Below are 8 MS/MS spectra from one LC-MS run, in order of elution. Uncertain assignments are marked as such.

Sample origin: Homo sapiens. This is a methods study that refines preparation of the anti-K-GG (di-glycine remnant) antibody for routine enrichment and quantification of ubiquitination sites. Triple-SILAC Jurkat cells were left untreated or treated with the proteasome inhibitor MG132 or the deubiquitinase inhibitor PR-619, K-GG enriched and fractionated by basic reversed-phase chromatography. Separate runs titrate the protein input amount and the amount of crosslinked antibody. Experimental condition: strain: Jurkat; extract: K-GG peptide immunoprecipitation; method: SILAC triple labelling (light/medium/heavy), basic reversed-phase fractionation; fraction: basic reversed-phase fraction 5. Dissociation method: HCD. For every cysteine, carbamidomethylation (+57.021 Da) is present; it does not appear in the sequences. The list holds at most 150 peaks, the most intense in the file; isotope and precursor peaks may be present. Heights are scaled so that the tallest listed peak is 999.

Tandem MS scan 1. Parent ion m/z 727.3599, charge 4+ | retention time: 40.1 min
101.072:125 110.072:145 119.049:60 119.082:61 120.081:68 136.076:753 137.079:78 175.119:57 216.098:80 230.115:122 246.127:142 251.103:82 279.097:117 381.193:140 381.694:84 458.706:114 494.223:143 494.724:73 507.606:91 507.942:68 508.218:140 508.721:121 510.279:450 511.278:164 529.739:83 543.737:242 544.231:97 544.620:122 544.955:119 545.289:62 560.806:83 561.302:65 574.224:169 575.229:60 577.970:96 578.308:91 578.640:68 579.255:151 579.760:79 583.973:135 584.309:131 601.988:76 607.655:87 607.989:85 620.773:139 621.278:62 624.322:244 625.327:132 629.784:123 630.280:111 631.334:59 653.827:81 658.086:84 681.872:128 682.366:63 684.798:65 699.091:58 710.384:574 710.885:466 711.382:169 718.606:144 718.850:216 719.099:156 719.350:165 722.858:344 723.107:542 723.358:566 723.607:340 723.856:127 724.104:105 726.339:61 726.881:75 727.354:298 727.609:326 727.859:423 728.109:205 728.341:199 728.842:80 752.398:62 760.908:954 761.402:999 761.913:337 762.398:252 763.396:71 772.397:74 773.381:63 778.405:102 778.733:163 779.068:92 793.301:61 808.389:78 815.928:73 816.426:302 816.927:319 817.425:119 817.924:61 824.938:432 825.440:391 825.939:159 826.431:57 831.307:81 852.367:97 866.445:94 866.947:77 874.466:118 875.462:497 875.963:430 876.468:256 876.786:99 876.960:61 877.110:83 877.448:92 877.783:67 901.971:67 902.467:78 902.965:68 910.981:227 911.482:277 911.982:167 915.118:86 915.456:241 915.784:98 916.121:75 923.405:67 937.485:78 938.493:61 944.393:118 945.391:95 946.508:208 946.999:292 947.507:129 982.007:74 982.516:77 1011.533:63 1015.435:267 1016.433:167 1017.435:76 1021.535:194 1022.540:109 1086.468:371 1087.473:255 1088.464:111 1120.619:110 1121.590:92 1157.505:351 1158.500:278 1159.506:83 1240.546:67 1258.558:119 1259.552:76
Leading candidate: YDGTHPCLAAATQTGKVFIHNPHTRN - almost certain
Monoisotopic mass: 2905.4042 Da | Precursor neutral mass: 2905.410 Da
Peak annotations: y5 (624.322); y11(2+) (681.872); y12(2+) (710.384); y13(2+) (760.908); y13(3+) (507.606); y14(2+) (824.938); y15(2+) (875.462); y15(3+) (583.973); y16(2+) (910.981); y16(3+) (607.655); y17(2+) (946.508); y17(3+) (631.334); y18(2+) (982.007); y21(3+) (778.405); y24(3+) (876.786); y25(3+) (915.118); b2 (279.097); b5 (574.224); b7 (831.307); b8 (944.393); b9 (1015.435); b9(2+) (508.218); b10 (1086.468); b10(2+) (543.737); b11 (1157.505); b11(2+) (579.255); b12 (1258.558); b12(2+) (629.784); y13-NH3(2+) (752.398); y14-H2O(2+) (815.928); y14-NH3(2+) (816.426); y15-H2O(2+) (866.445); y16-H2O(2+) (901.971); y17-H2O(2+) (937.485); b12-H2O (1240.546); b12-H2O(2+) (620.773); b13-H2O(2+) (684.798); a2 (251.103); p-H2O(4+) (722.858); p-NH3(4+) (723.107); p(4+) (727.354); int(TQ) (230.115); immonium Q (101.072); immonium H (110.072); immonium F (120.081); immonium Y (136.076); immonium Y M+1 (137.079); y13(3+) M+1 (507.942); b9(2+) M+1 (508.721); b5 M+1 (575.229); b11(2+) M+1 (579.760); y15(3+) M+1 (584.309); y16(3+) M+1 (607.989); b12-H2O(2+) M+1 (621.278); y5 M+1 (625.327); b12(2+) M+1 (630.280); y12(2+) M+1 (710.885); y12(2+) M+2 (711.382); p-NH3(4+) M+1 (723.358); p-NH3(4+) M+2 (723.607); p-NH3(4+) M+3 (723.856); p(4+) M+1 (727.609); p(4+) M+2 (727.859); p(4+) M+3 (728.109); y13(2+) M+1 (761.402); y21(3+) M+1 (778.733); y21(3+) M+2 (779.068); y14-NH3(2+) M+1 (816.927); y14-NH3(2+) M+2 (817.425); y14-NH3(2+) M+3 (817.924); y14(2+) M+1 (825.440); y14(2+) M+2 (825.939); y15-H2O(2+) M+1 (866.947); y15(2+) M+1 (875.963); y15(2+) M+2 (876.468); y16-H2O(2+) M+1 (902.467); y16-H2O(2+) M+2 (902.965); y16(2+) M+1 (911.482); y16(2+) M+2 (911.982); y25(3+) M+1 (915.456); y25(3+) M+2 (915.784); y25(3+) M+3 (916.121); b8 M+1 (945.391); y18(2+) M+1 (982.516); b9 M+1 (1016.433); b9 M+2 (1017.435); b10 M+1 (1087.473); b11 M+1 (1158.500); b11 M+2 (1159.506); b12 M+1 (1259.552)

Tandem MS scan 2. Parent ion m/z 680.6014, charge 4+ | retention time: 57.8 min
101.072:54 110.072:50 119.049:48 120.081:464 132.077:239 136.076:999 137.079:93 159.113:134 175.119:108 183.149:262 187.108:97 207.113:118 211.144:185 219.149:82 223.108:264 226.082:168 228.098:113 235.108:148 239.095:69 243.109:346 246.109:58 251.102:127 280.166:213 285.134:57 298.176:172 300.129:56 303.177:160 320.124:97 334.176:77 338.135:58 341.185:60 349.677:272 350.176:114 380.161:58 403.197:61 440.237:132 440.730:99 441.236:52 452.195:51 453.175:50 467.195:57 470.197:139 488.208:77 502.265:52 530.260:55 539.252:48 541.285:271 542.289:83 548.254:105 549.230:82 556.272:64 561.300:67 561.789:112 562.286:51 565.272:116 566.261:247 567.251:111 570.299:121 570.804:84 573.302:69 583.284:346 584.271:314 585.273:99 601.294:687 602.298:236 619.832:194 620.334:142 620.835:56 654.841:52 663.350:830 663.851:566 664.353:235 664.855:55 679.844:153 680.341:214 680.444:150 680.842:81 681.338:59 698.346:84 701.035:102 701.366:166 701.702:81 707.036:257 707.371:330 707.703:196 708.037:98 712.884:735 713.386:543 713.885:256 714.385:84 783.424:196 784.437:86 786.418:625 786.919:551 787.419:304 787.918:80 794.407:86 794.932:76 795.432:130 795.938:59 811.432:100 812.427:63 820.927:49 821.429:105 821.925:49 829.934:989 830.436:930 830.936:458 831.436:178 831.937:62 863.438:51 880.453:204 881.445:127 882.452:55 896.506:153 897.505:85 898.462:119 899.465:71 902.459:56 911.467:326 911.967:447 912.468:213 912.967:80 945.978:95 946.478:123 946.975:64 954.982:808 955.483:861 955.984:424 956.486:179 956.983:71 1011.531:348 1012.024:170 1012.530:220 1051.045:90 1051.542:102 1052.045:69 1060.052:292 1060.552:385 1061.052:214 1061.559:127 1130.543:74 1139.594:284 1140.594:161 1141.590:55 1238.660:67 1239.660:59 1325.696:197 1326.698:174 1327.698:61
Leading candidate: NQGSTLPLSYSFVSVQDLKTHQ[Deamidated]RL - more likely than not; NQGSTLPLSYSFVSVQ[Deamidated]DLKTHQRL - less likely
The doubt is over which residue is modified.
Precursor neutral mass: 2718.376 Da
Peak annotations for the leading candidate: y6 (783.424); y7 (896.506); y9 (1139.594); y9(2+) (570.299); y10 (1238.660); y10(2+) (619.832); y11 (1325.696); y11(2+) (663.350); y12(2+) (712.884); y13(2+) (786.418); y14(2+) (829.934); y15(2+) (911.467); y16(2+) (954.982); y17(2+) (1011.531); y18(2+) (1060.052); y18(3+) (707.036); b2 (243.109); b3 (300.129); b5 (488.208); b6 (601.294); b7 (698.346); b8 (811.432); b9 (898.462); b23(3+) (863.438); y9-H2O(2+) (561.300); y9-NH3(2+) (561.789); y11-NH3(2+) (654.841); y14-H2O(2+) (820.927); y14-NH3(2+) (821.429); y15-H2O(2+) (902.459); y16-H2O(2+) (945.978); y16-NH3(2+) (946.478); y18-H2O(2+) (1051.045); b2-NH3 (226.082); b5-H2O (470.197); b6-H2O (583.284); b6-NH3 (584.271); b8-NH3 (794.407); b9-H2O (880.453); b11-H2O (1130.543); immonium H (110.072); immonium F (120.081); immonium Y (136.076); immonium Y M+1 (137.079); y9-NH3(2+) M+1 (562.286); y9(2+) M+1 (570.804); b6-NH3 M+1 (585.273); b6 M+1 (602.298); y10(2+) M+1 (620.334); y10(2+) M+2 (620.835); y11(2+) M+1 (663.851); y11(2+) M+2 (664.353); y11(2+) M+3 (664.855); y18(3+) M+1 (707.371); y18(3+) M+2 (707.703); y18(3+) M+3 (708.037); y12(2+) M+1 (713.386); y12(2+) M+2 (713.885); y12(2+) M+3 (714.385); y13(2+) M+1 (786.919); y13(2+) M+2 (787.419); y13(2+) M+3 (787.918); y14-NH3(2+) M+1 (821.925); y14(2+) M+1 (830.436); y14(2+) M+2 (830.936); y14(2+) M+3 (831.436); y7 M+1 (897.505); b9 M+1 (899.465); y15(2+) M+1 (911.967); y15(2+) M+2 (912.468); y15(2+) M+3 (912.967); y16-NH3(2+) M+1 (946.975); y16(2+) M+1 (955.483); y16(2+) M+2 (955.984); y16(2+) M+3 (956.486); y17(2+) M+1 (1012.024); y17(2+) M+2 (1012.530); y18-H2O(2+) M+1 (1051.542); y18-H2O(2+) M+2 (1052.045); y18(2+) M+1 (1060.552); y18(2+) M+2 (1061.052); y18(2+) M+3 (1061.559); y9 M+1 (1140.594); y9 M+2 (1141.590); y10 M+1 (1239.660); y11 M+1 (1326.698); y11 M+2 (1327.698)

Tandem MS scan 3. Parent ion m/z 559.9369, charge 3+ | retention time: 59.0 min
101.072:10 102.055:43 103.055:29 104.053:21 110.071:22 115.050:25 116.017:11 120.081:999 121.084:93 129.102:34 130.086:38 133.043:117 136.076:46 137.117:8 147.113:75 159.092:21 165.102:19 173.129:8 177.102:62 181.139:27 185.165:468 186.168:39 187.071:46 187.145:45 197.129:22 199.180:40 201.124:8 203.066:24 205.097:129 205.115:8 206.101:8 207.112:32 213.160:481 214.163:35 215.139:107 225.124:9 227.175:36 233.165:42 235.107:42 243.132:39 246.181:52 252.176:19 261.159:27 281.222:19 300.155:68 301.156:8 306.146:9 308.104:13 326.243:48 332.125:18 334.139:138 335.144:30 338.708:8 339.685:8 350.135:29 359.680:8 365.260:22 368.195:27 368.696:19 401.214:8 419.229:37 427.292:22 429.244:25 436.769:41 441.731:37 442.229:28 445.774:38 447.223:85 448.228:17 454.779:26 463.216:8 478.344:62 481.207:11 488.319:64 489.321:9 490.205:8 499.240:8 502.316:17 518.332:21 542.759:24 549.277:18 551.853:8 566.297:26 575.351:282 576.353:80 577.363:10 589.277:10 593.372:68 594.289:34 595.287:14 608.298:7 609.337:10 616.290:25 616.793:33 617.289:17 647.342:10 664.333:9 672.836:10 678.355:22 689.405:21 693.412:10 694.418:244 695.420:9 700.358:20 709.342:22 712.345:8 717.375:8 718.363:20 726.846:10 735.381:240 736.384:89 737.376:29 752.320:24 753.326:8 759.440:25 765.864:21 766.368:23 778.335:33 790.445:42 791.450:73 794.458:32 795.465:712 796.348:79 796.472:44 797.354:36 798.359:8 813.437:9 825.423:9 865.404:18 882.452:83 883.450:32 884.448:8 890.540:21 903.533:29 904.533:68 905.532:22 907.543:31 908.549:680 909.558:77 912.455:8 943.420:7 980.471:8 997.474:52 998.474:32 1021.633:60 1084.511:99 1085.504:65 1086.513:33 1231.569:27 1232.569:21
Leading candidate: FGELFSDFCSKVKN - almost certain
Monoisotopic mass: 1676.7868 Da | Precursor neutral mass: 1676.789 Da
Peak annotations: y2 (261.159); y4 (488.319); y5 (575.351); y6 (735.381); y6(2+) (368.195); y7 (882.452); y7(2+) (441.731); y8 (997.474); y8(2+) (499.240); y9 (1084.511); y9(2+) (542.759); y10 (1231.569); y10(2+) (616.290); y11(2+) (672.836); y13(2+) (765.864); b2 (205.097); b3 (334.139); b4 (447.223); b5 (594.289); b7 (796.348); b8 (943.420); y1-H2O (115.050); y6-H2O (717.375); y6-NH3 (718.363); y6-NH3(2+) (359.680); y11-NH3(2+) (664.333); b7-H2O (778.335); a2 (177.102); a3 (306.146); a4 (419.229); a5 (566.297); int(GEL) (300.155); int(FSD-H2O) (332.125); int(FSD) (350.135); int(LFSD) (463.216); immonium E (102.055); immonium F (120.081); immonium C(cam) (133.043); immonium F M+1 (121.084); b2 M+1 (206.101); int(GEL) M+1 (301.156); b3 M+1 (335.144); y6(2+) M+1 (368.696); y7(2+) M+1 (442.229); b4 M+1 (448.228); y4 M+1 (489.321); y5 M+1 (576.353); b5 M+1 (595.287); y10(2+) M+1 (616.793); y10(2+) M+2 (617.289); y6 M+1 (736.384); y13(2+) M+1 (766.368); b7 M+1 (797.354); b7 M+2 (798.359); y7 M+1 (883.450); y7 M+2 (884.448); y8 M+1 (998.474); y10 M+1 (1232.569)

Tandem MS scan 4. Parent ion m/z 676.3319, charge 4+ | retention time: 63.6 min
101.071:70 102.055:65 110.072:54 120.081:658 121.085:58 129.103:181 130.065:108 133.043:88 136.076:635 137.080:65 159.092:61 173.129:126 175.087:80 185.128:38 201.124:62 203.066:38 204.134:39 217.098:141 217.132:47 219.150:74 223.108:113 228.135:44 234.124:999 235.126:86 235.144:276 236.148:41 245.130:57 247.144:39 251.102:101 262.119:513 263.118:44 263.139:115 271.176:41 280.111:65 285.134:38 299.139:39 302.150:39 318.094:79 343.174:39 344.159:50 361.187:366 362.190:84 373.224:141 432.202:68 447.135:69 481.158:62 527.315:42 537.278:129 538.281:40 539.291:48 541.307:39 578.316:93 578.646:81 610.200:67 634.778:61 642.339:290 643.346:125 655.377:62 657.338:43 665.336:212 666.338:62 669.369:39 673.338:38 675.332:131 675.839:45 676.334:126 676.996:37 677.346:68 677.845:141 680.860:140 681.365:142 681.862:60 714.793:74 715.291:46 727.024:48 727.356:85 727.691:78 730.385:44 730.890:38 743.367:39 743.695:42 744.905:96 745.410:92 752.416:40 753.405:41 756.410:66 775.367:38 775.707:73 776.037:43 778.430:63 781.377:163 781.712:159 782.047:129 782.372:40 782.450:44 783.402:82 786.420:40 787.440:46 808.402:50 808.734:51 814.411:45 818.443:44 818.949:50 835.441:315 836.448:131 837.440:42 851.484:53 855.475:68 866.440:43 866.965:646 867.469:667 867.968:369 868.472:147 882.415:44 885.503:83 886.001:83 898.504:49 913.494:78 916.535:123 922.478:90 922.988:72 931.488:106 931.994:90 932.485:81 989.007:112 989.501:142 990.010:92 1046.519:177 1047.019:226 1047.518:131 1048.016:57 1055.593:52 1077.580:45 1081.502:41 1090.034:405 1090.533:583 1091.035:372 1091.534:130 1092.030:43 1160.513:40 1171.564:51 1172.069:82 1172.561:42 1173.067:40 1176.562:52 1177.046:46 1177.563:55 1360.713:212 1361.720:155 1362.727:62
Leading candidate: NFVYSDDEPFKPWKGLQ[Deamidated]TNFRL - more likely than not; NFVYSDDEPFKPWKGLQTN[Deamidated]FRL - less likely
The doubt is over which residue is modified.
Precursor neutral mass: 2701.298 Da
Peak annotations for the leading candidate: y9 (1077.580); y9(2+) (539.291); y11 (1360.713); y11(2+) (680.860); y12(2+) (744.905); y13(2+) (818.443); y14(2+) (866.965); y14(3+) (578.316); y15(2+) (931.488); y16(2+) (989.007); y17(2+) (1046.519); y18(2+) (1090.034); y18(3+) (727.024); y19(2+) (1171.564); y19(3+) (781.377); y20(3+) (814.411); b2 (262.119); b3 (361.187); y2-NH3 (271.176); y15-H2O(2+) (922.478); y18-NH3(2+) (1081.502); b3-H2O (343.174); b3-NH3 (344.159); a2 (234.124); p(4+) (676.334); int(SD) (203.066); int(YS) (251.102); immonium E (102.055); immonium F (120.081); immonium Y (136.076); immonium W (159.092); immonium F M+1 (121.085); immonium Y M+1 (137.080); a2 M+1 (235.126); b3 M+1 (362.190); y14(3+) M+1 (578.646); y11(2+) M+1 (681.365); y11(2+) M+2 (681.862); y18(3+) M+1 (727.356); y18(3+) M+2 (727.691); y12(2+) M+1 (745.410); y19(3+) M+1 (781.712); y19(3+) M+2 (782.047); y13(2+) M+1 (818.949); y14(2+) M+1 (867.469); y14(2+) M+2 (867.968); y14(2+) M+3 (868.472); y15-H2O(2+) M+1 (922.988); y15(2+) M+1 (931.994); y16(2+) M+1 (989.501); y16(2+) M+2 (990.010); y17(2+) M+1 (1047.019); y17(2+) M+2 (1047.518); y17(2+) M+3 (1048.016); y18(2+) M+1 (1090.533); y18(2+) M+2 (1091.035); y18(2+) M+3 (1091.534); y19(2+) M+1 (1172.069); y19(2+) M+2 (1172.561); y19(2+) M+3 (1173.067); y11 M+1 (1361.720); y11 M+2 (1362.727)

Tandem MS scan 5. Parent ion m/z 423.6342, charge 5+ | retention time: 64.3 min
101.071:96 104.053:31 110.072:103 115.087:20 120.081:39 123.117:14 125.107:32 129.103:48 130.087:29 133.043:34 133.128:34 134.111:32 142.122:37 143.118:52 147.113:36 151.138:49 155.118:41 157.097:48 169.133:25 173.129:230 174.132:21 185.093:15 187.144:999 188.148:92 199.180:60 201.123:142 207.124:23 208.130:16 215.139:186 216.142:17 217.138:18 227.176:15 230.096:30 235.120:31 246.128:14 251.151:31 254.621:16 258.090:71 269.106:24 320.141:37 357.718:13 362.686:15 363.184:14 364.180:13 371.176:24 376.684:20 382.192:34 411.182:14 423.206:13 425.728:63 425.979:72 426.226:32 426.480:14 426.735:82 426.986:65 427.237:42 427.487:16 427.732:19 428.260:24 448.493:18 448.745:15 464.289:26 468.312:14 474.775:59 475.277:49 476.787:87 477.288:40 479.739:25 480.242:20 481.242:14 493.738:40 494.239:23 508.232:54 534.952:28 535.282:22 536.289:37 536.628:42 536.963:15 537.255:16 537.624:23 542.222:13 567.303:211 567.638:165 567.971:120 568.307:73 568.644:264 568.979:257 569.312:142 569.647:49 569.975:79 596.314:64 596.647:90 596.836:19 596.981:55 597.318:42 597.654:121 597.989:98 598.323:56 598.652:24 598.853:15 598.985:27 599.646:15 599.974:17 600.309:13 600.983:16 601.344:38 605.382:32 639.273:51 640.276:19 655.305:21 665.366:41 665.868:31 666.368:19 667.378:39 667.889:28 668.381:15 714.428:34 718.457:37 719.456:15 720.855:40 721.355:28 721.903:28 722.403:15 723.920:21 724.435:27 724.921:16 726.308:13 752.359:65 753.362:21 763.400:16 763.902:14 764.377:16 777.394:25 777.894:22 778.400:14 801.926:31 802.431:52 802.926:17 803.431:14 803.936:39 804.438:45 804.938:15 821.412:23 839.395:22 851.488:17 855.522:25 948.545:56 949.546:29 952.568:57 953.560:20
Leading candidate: TLLSPCLHMLPHLHFGLK - almost certain
Monoisotopic mass: 2113.1329 Da | Precursor neutral mass: 2113.135 Da
Peak annotations: y1 (147.113); y4 (464.289); y5 (601.344); y5(3+) (201.123); y6 (714.428); y6(2+) (357.718); y7 (851.488); y8 (948.545); y8(2+) (474.775); y10(2+) (596.836); y11(2+) (665.366); y12(2+) (721.903); y13(2+) (801.926); y13(3+) (534.952); y14(3+) (567.303); y15(3+) (596.314); b2 (215.139); y1-H2O (129.103); y1-NH3 (130.087); a2 (187.144); int(SP-CO) (157.097); int(SP) (185.093); int(LL-CO) (199.180); int(PH-CO) (207.124); int(LL) (227.176); int(PC-CO) (230.096); int(PH) (235.120); int(LH) (251.151); int(PC) (258.090); int(HM) (269.106); int(PCL) (371.176); int(LHM) (382.192); int(CLH) (411.182); int(PCLH) (508.232); int(CLHM) (542.222); int(PCLHM) (639.273); int(PCLHML) (752.359); immonium M (104.053); immonium H (110.072); immonium F (120.081); immonium C(cam) (133.043); a2 M+1 (188.148); b2 M+1 (216.142); y8(2+) M+1 (475.277); y13(3+) M+1 (535.282); y14(3+) M+1 (567.638); y14(3+) M+2 (567.971); y14(3+) M+3 (568.307); y15(3+) M+1 (596.647); y15(3+) M+2 (596.981); y15(3+) M+3 (597.318); int(PCLHM) M+1 (640.276); y11(2+) M+1 (665.868); y11(2+) M+2 (666.368); y12(2+) M+1 (722.403); int(PCLHML) M+1 (753.362); y13(2+) M+1 (802.431); y13(2+) M+2 (802.926); y13(2+) M+3 (803.431); y8 M+1 (949.546)

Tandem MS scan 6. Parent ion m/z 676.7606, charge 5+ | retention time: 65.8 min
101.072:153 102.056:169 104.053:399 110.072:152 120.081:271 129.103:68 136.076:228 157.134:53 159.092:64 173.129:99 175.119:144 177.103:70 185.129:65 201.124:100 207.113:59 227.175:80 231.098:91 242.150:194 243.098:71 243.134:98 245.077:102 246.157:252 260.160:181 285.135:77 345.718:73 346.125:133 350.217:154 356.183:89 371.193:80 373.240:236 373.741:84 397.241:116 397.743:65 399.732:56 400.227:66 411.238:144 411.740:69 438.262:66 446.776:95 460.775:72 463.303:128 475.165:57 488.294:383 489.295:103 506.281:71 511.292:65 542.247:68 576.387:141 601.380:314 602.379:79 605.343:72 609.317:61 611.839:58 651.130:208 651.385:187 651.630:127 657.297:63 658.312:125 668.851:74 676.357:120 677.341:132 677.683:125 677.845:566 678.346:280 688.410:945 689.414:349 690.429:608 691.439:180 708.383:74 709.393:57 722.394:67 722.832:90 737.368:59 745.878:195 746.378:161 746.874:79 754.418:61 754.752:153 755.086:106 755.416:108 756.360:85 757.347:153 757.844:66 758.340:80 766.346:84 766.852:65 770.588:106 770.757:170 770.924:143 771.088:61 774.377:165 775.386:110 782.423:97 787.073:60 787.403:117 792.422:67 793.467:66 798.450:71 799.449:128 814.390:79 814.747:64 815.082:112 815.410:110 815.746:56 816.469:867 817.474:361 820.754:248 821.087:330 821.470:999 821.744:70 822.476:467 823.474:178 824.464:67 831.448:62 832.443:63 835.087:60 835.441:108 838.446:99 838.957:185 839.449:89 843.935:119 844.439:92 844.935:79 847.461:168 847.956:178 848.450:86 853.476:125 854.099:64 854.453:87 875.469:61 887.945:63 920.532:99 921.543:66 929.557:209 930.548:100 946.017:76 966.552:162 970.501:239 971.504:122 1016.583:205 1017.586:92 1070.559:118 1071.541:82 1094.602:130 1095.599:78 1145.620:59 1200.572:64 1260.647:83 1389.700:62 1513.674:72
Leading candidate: LVHILNMVTGTIHTYPVTEDESLQ[Deamidated]SLKARI - highly likely
Monoisotopic mass: 3378.7857 Da | Precursor neutral mass: 3378.767 Da
Peak annotations: y12 (1389.700); y13(2+) (745.878); y15(2+) (843.935); y21(3+) (787.073); y22(3+) (820.754); b3 (350.217); b4 (463.303); b5 (576.387); b6 (690.429); b6(2+) (345.718); b7 (821.470); b7(2+) (411.238); b8 (920.532); b8(2+) (460.775); b9(2+) (511.292); b15(2+) (847.461); y13-NH3(2+) (737.368); y15-NH3(2+) (835.441); b15-H2O(2+) (838.446); b15-NH3(2+) (838.957); int(TED) (346.125); int(TEDE) (475.165); int(PVTED) (542.247); immonium E (102.056); immonium M (104.053); immonium H (110.072); immonium Y (136.076); b7(2+) M+1 (411.740); y13(2+) M+1 (746.378); y13(2+) M+2 (746.874); y21(3+) M+1 (787.403); y22(3+) M+1 (821.087); b7 M+1 (822.476); b7 M+2 (823.474); y15(2+) M+1 (844.439); y15(2+) M+2 (844.935); b15(2+) M+1 (847.956); b8 M+1 (921.543)

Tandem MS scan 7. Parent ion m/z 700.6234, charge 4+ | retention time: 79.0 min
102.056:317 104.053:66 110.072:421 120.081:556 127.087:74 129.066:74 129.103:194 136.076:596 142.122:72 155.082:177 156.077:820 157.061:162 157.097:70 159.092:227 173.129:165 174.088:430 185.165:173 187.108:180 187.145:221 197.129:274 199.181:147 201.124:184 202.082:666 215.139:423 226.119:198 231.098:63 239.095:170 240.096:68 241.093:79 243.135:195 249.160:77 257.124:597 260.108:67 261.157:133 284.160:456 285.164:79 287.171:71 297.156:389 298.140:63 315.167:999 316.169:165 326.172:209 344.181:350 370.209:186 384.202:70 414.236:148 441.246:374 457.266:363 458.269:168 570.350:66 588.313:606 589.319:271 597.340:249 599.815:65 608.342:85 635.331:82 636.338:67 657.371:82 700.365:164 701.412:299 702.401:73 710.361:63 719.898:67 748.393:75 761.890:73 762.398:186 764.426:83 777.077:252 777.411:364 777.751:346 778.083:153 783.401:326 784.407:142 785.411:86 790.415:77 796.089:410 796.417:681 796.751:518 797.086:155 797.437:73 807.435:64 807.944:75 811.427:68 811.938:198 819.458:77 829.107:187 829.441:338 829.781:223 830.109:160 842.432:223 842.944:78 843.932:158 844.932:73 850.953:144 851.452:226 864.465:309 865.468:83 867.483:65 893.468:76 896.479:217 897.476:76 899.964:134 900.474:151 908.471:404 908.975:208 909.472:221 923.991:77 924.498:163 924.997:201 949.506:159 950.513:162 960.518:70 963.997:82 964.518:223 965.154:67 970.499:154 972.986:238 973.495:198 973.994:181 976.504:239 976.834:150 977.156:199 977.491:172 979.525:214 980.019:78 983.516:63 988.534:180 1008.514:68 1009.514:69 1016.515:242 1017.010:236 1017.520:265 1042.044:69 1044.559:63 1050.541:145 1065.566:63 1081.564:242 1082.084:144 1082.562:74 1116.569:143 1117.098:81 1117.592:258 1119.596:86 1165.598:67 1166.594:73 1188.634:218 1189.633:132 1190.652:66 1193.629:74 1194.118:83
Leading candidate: NSLVGPAWQTGLHHLAGPVYIFAITH - almost certain
Monoisotopic mass: 2798.4657 Da | Precursor neutral mass: 2798.464 Da
Peak annotations: y1 (156.077); y2 (257.124); y2(2+) (129.066); y3 (370.209); y4 (441.246); y5 (588.313); y7 (864.465); y10 (1117.592); y11 (1188.634); y13(2+) (719.898); y17(2+) (923.991); y20(2+) (1116.569); y21(3+) (777.077); y22(2+) (1193.629); y22(3+) (796.089); y23(3+) (829.107); b2 (202.082); b3 (315.167); b4 (414.236); y18-NH3(2+) (979.525); b3-H2O (297.156); b3-NH3 (298.140); a2 (174.088); a3 (287.171); int(GP-CO) (127.087); int(VG-CO) (129.103); int(GP) (155.082); int(VG) (157.097); int(SL-CO) (173.129); int(IT-CO) (187.145); int(PV) (197.129); int(SL) (201.124); int(IT) (215.139); int(GPA) (226.119); int(IF) (261.157); immonium H (110.072); immonium F (120.081); immonium Y (136.076); immonium W (159.092); b3 M+1 (316.169); y5 M+1 (589.319); y21(3+) M+1 (777.411); y21(3+) M+2 (777.751); y21(3+) M+3 (778.083); y22(3+) M+1 (796.417); y22(3+) M+2 (796.751); y22(3+) M+3 (797.086); y23(3+) M+1 (829.441); y23(3+) M+2 (829.781); y23(3+) M+3 (830.109); y7 M+1 (865.468); y17(2+) M+1 (924.498); y17(2+) M+2 (924.997); y18-NH3(2+) M+1 (980.019); y11 M+1 (1189.633)

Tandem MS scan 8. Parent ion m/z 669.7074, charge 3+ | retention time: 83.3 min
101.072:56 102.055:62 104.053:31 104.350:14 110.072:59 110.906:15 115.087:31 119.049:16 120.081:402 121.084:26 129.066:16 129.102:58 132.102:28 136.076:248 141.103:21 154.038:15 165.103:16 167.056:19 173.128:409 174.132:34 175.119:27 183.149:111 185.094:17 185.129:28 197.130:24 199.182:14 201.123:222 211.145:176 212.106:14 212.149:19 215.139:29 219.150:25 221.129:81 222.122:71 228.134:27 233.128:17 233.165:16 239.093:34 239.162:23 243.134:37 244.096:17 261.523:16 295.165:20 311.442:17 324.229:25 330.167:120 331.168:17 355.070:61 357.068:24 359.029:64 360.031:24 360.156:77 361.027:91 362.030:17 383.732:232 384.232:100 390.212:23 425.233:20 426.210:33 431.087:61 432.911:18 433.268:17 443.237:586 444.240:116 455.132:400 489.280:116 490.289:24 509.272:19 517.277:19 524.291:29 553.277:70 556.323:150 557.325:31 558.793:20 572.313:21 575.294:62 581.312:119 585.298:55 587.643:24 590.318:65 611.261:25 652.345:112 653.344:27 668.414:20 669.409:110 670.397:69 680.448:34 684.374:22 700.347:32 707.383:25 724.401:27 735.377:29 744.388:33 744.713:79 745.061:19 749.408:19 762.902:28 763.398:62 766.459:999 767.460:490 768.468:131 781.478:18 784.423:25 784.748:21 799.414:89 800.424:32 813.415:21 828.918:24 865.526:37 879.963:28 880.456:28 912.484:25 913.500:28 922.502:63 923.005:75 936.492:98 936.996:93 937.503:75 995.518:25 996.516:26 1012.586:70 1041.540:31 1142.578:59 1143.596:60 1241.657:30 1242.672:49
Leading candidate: LSENGKHVKKSENLLPIT - about even
Precursor neutral mass: 2006.100 Da
Peak annotations: b2 (201.123); b3 (330.167); y1-H2O (102.055); y2-H2O (215.139); a2 (173.128); immonium H (110.072); a2 M+1 (174.132); b3 M+1 (331.168)